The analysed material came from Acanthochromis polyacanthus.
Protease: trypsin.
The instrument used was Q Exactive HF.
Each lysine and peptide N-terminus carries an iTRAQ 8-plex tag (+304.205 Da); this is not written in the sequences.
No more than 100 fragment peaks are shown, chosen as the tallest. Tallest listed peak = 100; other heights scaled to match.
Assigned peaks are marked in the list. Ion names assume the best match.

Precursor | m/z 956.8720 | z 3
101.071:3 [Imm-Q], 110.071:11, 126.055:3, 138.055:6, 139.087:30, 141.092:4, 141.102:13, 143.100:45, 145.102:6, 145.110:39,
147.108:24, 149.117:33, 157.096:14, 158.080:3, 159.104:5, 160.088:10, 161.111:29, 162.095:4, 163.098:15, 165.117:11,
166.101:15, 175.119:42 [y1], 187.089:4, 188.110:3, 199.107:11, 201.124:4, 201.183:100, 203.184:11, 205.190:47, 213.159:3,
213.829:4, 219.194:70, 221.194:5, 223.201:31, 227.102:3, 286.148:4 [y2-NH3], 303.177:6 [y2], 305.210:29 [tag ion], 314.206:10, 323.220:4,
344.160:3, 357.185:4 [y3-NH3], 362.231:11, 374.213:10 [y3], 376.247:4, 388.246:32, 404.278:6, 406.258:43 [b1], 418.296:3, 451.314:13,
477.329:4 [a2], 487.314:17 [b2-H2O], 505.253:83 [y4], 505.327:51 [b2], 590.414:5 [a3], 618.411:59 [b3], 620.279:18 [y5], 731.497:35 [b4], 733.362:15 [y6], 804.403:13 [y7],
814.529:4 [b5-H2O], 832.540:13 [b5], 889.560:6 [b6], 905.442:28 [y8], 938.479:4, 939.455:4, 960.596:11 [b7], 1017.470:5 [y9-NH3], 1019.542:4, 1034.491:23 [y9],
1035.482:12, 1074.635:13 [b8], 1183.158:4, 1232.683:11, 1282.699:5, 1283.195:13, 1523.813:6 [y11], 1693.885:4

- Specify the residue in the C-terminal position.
  Arginine, written R.

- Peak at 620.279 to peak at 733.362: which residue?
  It works out to 113.083, which fits leucine or isoleucine (L/I) (residue mass 113.084).

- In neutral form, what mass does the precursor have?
  Using (m/z − 1.00728) × 3, the mass is 2867.594 Da.

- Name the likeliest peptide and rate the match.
  TVLITGANTGIGKETALDMAQR
Chance of being right: 0.99